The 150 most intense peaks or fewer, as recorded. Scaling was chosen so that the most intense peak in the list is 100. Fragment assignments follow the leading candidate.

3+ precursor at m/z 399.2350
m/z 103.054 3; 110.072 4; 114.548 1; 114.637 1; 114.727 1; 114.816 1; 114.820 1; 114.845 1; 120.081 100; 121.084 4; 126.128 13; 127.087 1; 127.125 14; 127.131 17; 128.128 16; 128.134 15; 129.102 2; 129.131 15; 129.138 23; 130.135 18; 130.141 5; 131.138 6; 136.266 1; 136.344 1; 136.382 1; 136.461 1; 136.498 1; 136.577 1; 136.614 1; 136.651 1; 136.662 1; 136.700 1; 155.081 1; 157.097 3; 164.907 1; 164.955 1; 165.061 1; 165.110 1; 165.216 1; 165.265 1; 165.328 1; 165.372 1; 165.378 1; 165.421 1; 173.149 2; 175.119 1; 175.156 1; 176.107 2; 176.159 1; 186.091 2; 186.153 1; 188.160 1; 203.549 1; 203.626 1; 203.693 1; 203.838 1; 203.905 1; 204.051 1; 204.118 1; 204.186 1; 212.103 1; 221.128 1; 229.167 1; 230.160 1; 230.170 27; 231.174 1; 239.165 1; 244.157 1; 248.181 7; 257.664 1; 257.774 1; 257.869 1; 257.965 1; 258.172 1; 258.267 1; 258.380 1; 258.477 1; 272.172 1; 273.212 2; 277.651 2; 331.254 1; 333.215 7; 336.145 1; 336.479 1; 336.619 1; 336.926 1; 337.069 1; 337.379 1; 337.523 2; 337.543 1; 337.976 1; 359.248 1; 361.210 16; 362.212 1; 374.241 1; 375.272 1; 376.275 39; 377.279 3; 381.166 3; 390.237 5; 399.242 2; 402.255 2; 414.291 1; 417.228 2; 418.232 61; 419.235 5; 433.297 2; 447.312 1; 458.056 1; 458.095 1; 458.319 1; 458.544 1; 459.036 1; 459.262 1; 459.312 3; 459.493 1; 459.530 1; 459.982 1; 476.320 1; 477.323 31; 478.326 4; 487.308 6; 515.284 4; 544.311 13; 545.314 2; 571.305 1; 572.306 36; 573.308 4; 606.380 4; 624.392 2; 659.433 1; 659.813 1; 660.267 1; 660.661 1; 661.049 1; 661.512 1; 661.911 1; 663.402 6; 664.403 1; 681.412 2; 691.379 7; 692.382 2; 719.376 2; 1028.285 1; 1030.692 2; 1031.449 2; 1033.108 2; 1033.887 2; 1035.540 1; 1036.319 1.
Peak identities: 376.275 -> y1, 477.323 -> y2, 239.165 -> y2^2, 624.392 -> y3, 681.412 -> y4, 361.210 -> b1, 418.232 -> b2, 515.284 -> b3, 572.306 -> b4, 719.376 -> b5, 359.248 -> y1-NH3, 459.312 -> y2-H2O, 230.160 -> y2-H2O^2, 606.380 -> y3-H2O, 663.402 -> y4-H2O, 333.215 -> a1, 390.237 -> a2, 544.311 -> a4, 691.379 -> a5, 127.087 -> internal-GP-CO, 155.081 -> internal-GP, 212.103 -> internal-GPG, 120.081 -> immonium F, 230.170 -> intact tag, 126.128 -> reporter ion, 127.125 -> reporter ion, 127.131 -> reporter ion, 128.128 -> reporter ion, 128.134 -> reporter ion, 129.131 -> reporter ion, 129.138 -> reporter ion, 130.135 -> reporter ion, 130.141 -> reporter ion, 131.138 -> reporter ion, 121.084 -> immonium F+i, 231.174 -> intact tag+i, 362.212 -> b1+i, 377.279 -> y1+i, 419.235 -> b2+i, 478.326 -> y2+i, 545.314 -> a4+i, 573.308 -> b4+i, 664.403 -> y4-H2O+i, 692.382 -> a5+i
Plausible peptides: {"(+229.16)-MGPGFTK(+229.16)": "very strong"}
PTMs: a TMT 6/10/11-plex tag on the N-terminus and a TMT 6/10/11-plex tag on K7
Molecular formula: C49[13C]8H92N10[15N]2O13S
Explained intensity: 80%
Bond coverage: 6 of 6
Source protein: Prostaglandin G/H synthase 1 (Ptgs1, P22437)
Protein's organism: Mus musculus

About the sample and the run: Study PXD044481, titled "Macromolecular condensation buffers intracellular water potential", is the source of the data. Taxon: Mus musculus. Proteins were subjected to digestion with trypsin. Tandem mass spectra were obtained on Q Exactive by means of HCD fragmentation.